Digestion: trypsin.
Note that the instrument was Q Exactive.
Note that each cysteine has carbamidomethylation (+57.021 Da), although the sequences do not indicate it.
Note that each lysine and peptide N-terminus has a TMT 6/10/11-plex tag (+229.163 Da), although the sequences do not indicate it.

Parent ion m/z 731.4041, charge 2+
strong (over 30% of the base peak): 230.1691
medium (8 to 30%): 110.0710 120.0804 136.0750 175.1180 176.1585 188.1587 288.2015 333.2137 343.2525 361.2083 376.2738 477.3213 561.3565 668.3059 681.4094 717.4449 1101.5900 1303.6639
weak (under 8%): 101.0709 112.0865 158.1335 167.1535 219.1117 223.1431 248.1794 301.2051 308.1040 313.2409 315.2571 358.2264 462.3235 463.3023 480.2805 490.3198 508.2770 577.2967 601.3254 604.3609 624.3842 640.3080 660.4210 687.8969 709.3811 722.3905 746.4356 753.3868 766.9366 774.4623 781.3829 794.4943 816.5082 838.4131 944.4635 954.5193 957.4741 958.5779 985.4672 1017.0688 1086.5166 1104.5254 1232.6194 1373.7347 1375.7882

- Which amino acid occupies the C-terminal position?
  It is lysine (K).

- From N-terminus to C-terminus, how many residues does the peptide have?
  Number of residues: 8.

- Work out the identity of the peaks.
  376.2738	y1
477.3213	y2
624.3842	y3
681.4094	y4
794.4943	y5
954.5193	y6
1101.5900	y7
361.2083	b1
508.2770	b2
668.3059	b3
781.3829	b4
838.4131	b5
985.4672	b6
1086.5166	b7
333.2137	a1
480.2805	a2
640.3080	a3
722.3905	precursor-H2O²⁺
120.0804	Imm-F
230.1691	whole tag

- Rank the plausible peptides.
    MFCIGFTK, probability 99%